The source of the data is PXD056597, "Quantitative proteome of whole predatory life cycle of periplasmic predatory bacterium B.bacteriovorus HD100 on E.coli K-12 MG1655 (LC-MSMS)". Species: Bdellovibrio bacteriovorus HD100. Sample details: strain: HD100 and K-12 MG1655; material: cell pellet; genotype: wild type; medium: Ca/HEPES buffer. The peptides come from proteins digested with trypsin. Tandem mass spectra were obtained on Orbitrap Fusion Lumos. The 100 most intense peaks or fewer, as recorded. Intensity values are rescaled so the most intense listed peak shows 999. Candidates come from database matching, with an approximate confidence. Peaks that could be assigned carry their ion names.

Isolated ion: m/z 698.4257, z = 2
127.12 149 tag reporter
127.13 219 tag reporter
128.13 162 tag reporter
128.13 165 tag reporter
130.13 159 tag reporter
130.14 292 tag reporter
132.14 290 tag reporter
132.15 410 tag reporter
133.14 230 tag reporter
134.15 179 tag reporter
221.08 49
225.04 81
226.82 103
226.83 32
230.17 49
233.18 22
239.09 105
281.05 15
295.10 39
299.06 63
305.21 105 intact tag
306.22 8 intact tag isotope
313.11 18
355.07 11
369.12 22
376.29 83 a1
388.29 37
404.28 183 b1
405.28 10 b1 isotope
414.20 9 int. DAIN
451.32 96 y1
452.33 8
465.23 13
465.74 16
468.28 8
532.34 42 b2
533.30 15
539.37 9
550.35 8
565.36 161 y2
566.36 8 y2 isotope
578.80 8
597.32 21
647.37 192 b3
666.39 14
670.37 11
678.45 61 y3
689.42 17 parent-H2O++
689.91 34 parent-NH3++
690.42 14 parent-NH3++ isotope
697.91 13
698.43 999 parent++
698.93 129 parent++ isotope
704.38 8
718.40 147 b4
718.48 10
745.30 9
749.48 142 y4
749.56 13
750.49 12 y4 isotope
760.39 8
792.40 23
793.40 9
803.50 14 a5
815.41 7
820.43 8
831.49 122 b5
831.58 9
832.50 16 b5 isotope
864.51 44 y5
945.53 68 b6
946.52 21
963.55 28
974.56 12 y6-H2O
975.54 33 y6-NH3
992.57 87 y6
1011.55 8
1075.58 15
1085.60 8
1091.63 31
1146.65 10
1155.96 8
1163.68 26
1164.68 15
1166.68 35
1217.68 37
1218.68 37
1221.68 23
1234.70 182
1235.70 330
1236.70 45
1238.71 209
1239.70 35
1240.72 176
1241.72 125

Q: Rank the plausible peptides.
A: [+304.2071]-VQDAINK[+304.2071], 0.99